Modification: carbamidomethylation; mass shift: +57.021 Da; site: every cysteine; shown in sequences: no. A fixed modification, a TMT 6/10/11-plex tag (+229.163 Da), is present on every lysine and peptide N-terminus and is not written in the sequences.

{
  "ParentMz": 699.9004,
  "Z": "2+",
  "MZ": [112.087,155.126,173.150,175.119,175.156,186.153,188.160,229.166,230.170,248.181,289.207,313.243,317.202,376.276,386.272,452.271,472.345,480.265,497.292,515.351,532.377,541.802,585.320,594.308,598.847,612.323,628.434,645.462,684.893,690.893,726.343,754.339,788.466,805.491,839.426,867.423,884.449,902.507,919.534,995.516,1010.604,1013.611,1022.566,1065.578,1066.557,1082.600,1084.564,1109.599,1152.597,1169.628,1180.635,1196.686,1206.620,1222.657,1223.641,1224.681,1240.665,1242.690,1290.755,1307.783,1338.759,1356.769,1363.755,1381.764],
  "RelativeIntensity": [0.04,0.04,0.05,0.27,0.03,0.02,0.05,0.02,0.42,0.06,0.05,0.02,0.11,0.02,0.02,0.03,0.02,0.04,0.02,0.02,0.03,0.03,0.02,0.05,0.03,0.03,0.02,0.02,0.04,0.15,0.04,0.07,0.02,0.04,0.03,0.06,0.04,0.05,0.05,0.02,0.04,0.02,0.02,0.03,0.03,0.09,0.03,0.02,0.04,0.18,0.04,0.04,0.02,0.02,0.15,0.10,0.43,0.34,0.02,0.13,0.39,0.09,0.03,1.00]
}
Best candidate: SYNCLKR
Reliability: 99%
Mods: only the fixed ones
Monoisotopic mass: 1397.7855 Da
Precursor error: +0.5 ppm
Intensity explained: 35%
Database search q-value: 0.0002
From protein: DNA-directed RNA polymerase subunit alpha (rpoA, P66705)
Protein positions: 262-268
Order not fixed by the main ion series: none
What each peak is: 112.087 is imm R-17, 175.119 is y1, 230.170 is cleaved tag, 289.207 is a1, 317.202 is b1, 452.271 is a2, 480.265 is b2, 515.351 is y2-17, 532.377 is y2, 541.802 is y6^2, 594.308 is b3, 628.434 is y3-17, 645.462 is y3, 690.893 is parent-18^2, 726.343 is a4, 754.339 is b4, 788.466 is y4-17, 805.491 is y4, 839.426 is a5, 867.423 is b5, 902.507 is y5-17, 919.534 is y5, 1065.578 is y6-17, 1082.600 is y6, 1196.686 is a6, 1224.681 is b6

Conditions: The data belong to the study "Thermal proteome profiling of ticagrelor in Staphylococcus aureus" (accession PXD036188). The sample was sourced from Staphylococcus aureus. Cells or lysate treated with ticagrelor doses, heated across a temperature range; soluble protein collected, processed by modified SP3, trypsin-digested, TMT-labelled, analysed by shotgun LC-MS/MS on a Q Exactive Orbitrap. Conditions of this sample: tmt mix: ticagrelor doses and temperatures (2D thermal proteome profiling). Protease: trypsin. These spectra were measured on Q Exactive.